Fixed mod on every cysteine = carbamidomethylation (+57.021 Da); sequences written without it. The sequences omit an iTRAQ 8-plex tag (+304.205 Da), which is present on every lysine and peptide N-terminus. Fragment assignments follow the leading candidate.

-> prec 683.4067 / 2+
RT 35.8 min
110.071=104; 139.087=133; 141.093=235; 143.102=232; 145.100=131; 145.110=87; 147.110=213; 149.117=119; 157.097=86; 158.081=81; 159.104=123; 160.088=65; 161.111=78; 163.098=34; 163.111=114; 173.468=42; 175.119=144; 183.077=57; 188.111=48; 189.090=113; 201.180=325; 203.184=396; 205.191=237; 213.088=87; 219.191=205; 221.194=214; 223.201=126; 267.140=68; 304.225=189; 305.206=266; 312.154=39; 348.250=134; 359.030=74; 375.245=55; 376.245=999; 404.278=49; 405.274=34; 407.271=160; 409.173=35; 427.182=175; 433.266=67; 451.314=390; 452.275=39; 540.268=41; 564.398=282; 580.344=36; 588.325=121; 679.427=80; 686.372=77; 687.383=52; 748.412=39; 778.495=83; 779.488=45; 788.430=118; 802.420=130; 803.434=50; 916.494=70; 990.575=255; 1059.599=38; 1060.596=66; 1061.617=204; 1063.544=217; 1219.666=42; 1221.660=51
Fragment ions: 312.154 is int PDV; 348.250 is a1; 376.245 is b1; 427.182 is int PDVD; 451.314 is y1; 564.398 is y2; 588.325 is b3; 679.427 is y3; 687.383 is b4; 778.495 is y4; 802.420 is b5; 990.575 is y6
Hits:
1. APDVDIK, leaning
2. APDVDLK, doubtful
Mass alone cannot separate the I and L versions.

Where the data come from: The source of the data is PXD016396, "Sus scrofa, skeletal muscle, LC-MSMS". The sample material stems from Sus scrofa domesticus. Muscle lysed in SDS/urea buffer with PMSF, reduced with TCEP, alkylated with iodoacetamide, trypsin digested, iTRAQ 8-plex labelled, pooled and fractionated; nano-LC-MS/MS on an Orbitrap instrument. Recorded for this sample: run type: fraction series; strain: Duroc x Landrace x Large White crossbred; material: longissimus dorsi skeletal muscle; multiplexed diets: control (1.31% lysine), lysine deficiency (0.83% lysine), lysine rescue, pooled reference; fraction: 8. Proteins were subjected to digestion with trypsin. The measurements used Orbitrap Fusion as the mass spectrometer and HCD for fragmentation.